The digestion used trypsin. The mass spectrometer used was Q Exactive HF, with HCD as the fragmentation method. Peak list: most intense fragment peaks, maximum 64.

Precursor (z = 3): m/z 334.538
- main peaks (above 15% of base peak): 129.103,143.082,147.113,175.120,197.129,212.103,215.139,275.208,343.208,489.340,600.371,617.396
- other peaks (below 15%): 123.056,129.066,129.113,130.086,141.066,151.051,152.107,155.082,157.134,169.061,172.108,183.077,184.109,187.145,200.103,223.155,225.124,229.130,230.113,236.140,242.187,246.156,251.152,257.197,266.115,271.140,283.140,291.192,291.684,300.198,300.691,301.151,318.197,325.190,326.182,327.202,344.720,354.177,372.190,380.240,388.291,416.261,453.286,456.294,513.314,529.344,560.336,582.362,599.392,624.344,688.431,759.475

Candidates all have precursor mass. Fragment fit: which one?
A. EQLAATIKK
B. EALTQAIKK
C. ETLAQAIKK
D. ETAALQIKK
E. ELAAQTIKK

Choice E, ELAAQTIKK. The counts of b and y ions that match are 4 for A, 5 for B, 3 for C, 3 for D and 9 for E.

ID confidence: confident
Interpreted peaks: y1 = 147.113, y2 = 275.208, y3 = 388.291, y4 = 489.340, y5 = 617.396, y6 = 688.431, y6 2+ = 344.720, y7 = 759.475, y7 2+ = 380.240, y1-H2O = 129.103, y1-NH3 = 130.086, y2-H2O = 257.197, y5-H2O = 599.392, y5-NH3 = 600.371, y5-H2O 2+ = 300.198, y5-NH3 2+ = 300.691, b2-H2O = 225.124, a2 = 215.139, AAQ internal = 271.140, AQT-H2O internal = 283.140, AQT internal = 301.151, AAQT internal = 372.190